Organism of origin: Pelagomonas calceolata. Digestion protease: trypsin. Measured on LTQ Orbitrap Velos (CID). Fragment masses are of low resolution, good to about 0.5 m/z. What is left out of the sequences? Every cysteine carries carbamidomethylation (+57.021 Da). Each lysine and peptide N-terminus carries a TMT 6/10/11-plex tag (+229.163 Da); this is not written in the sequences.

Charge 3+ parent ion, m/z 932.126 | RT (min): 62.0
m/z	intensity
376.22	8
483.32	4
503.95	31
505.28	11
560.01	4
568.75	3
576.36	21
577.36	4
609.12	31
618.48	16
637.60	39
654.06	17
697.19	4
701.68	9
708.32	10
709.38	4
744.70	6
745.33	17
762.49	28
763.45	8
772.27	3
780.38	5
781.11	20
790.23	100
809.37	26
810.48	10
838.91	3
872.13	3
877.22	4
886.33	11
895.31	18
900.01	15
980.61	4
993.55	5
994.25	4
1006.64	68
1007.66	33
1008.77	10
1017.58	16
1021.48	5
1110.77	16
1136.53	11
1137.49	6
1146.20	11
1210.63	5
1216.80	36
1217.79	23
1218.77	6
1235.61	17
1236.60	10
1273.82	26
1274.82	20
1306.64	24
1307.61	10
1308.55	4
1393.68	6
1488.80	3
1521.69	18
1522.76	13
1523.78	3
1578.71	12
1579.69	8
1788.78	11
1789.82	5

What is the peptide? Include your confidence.
CTGCTPDDVASQGPLPFWAEK (high)

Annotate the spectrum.
376.22 is y1 | 505.28 is y2 | 576.36 is y3 | 762.49 is y4 | 1006.64 is y6 | 503.95 is y6^2+ | 1216.80 is y8 | 609.12 is y8^2+ | 1273.82 is y9 | 637.60 is y9^2+ | 701.68 is y10^2+ | 1488.80 is y11 | 708.32 is b4 | 809.37 is b5 | 1021.48 is b7 | 1136.53 is b8 | 1235.61 is b9 | 618.48 is b9^2+ | 1306.64 is b10 | 654.06 is b10^2+ | 1393.68 is b11 | 1521.69 is b12 | 1578.71 is b13 | 790.23 is b13^2+ | 1788.78 is b15 | 895.31 is b15^2+ | 745.33 is y11^2+ or y4-NH3 | 577.36 is y3 isotope | 709.38 is b4 isotope | 763.45 is y4 isotope | 810.48 is b5 isotope | 1007.66 is y6 isotope | 1137.49 is b8 isotope | 1217.79 is y8 isotope | 1236.60 is b9 isotope | 1274.82 is y9 isotope | 1307.61 is b10 isotope | 1522.76 is b12 isotope | 1579.69 is b13 isotope | 1789.82 is b15 isotope

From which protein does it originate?
Uncharacterized protein (PECAL_2P32170, A0A8J2SMJ2), residues 571 to 591.

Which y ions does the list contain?
y1, y2, y3, y4, y6, y8, y9, y10 and y11.

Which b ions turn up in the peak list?
b4, b5, b7, b8, b9, b10, b11, b12, b13 and b15.

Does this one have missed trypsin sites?
Missed cleavages: none.